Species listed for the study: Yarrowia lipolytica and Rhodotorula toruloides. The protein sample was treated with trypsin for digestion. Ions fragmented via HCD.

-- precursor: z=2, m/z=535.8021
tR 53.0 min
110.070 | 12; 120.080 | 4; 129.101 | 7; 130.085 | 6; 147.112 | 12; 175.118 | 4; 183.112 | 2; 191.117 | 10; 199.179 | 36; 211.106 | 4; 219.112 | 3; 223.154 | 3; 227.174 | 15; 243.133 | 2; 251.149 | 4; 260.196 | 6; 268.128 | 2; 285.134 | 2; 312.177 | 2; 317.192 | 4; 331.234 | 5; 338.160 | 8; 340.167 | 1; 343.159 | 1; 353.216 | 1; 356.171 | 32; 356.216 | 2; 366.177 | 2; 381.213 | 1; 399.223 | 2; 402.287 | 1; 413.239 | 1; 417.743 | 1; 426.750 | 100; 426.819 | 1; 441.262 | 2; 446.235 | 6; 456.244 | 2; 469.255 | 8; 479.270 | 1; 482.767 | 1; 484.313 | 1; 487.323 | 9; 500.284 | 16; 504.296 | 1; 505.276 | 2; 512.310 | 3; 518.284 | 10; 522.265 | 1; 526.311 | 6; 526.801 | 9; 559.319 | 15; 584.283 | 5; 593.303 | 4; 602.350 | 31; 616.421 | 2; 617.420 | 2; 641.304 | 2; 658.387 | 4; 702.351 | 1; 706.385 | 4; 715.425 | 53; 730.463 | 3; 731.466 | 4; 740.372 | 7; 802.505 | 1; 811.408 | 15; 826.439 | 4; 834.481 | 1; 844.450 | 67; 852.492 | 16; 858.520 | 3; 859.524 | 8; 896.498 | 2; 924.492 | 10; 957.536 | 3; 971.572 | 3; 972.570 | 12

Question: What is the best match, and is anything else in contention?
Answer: AFHLN[+0.9840]GVALK (confidence 99%)

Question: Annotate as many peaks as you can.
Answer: immonium H 110.070, immonium F 120.080, y1-H2O 129.101, y1-NH3 130.085, y1 147.112, a2 191.117, b2 219.112, int HL-CO 223.154, int HL 251.149, y2 260.196, int FH 285.134, y3 331.234, b3-H2O 338.160, int N[+0.9840]GVA 343.159, b3 356.171, int HLN[+0.9840] 366.177, y8++ 426.750, a4 441.262, b4 469.255, y5 487.323, y9++ 500.284, precursor-H2O++ 526.801, b5 584.283, y6 602.350, b6 641.304, b7 740.372, b8 811.408, y8 852.492, a9 896.498, b9 924.492

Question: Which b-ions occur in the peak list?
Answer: b2, b3, b4, b5, b6, b7, b8 and b9.

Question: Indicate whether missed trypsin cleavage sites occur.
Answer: None.